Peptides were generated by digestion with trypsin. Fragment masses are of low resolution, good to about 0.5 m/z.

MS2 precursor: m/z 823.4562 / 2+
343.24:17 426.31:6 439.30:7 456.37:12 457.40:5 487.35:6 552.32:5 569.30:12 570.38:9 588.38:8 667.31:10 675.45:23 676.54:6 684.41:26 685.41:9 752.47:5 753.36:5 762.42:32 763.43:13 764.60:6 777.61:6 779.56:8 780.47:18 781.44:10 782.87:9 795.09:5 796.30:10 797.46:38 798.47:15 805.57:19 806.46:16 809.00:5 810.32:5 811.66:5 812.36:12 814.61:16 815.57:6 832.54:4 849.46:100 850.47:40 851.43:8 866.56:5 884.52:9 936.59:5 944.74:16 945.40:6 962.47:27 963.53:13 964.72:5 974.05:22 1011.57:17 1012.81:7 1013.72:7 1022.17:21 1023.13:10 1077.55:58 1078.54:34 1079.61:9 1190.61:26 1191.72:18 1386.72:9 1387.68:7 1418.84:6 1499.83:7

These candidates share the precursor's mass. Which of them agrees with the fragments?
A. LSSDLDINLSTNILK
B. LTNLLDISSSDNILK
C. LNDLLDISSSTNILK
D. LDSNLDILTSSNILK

The answer is C. Ion matches (b and y): 5 for A, 3 for B, 17 for C and 6 for D.

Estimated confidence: 0.99
Explained peaks: b3 at 343.24; b4-NH3 at 439.30; b4 at 456.37; y4 at 487.35; b5-NH3 at 552.32; b5 at 569.30; y5 at 588.38; b6-NH3 at 667.31; y6 at 675.45; y6 iso1 at 676.54; b6 at 684.41; b6 iso1 at 685.41; y7 at 762.42; y7 iso1 at 763.43; b7-H2O at 779.56; b7-NH3 at 780.47; b7-NH3 iso1 at 781.44; b7 at 797.46; b7 iso1 at 798.47; prec-H2O++ at 814.61; y8-NH3 at 832.54; y8 at 849.46; y8 iso1 at 850.47; b8-H2O at 866.56; b8 at 884.52; y9 at 962.47; y9 iso1 at 963.53; y10 at 1077.55; y10 iso1 at 1078.54; y11 at 1190.61; y11 iso1 at 1191.72; b13 at 1386.72; b13 iso1 at 1387.68; y13 at 1418.84; b14 at 1499.83